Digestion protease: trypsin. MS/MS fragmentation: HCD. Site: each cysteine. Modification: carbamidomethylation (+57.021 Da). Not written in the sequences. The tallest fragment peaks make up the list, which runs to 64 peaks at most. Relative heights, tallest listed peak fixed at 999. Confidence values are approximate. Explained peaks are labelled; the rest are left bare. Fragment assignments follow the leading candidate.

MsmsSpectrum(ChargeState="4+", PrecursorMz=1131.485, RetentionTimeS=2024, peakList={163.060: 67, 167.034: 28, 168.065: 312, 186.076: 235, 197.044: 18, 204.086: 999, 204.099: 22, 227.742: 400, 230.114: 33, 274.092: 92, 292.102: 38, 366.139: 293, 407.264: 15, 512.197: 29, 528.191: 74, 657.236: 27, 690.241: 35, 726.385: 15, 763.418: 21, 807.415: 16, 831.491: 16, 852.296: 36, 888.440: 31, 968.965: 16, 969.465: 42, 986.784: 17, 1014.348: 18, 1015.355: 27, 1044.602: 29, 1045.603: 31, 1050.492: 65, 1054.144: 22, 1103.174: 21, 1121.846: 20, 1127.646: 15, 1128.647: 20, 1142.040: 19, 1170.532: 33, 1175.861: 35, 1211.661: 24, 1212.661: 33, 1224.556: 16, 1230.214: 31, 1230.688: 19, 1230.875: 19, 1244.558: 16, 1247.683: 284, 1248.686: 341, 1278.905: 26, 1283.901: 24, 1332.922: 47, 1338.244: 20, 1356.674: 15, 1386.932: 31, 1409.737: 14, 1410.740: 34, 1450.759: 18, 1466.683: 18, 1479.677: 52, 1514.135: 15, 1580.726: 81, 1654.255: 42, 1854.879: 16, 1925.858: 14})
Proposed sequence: unassigned
Measured neutral mass: 4521.911 Da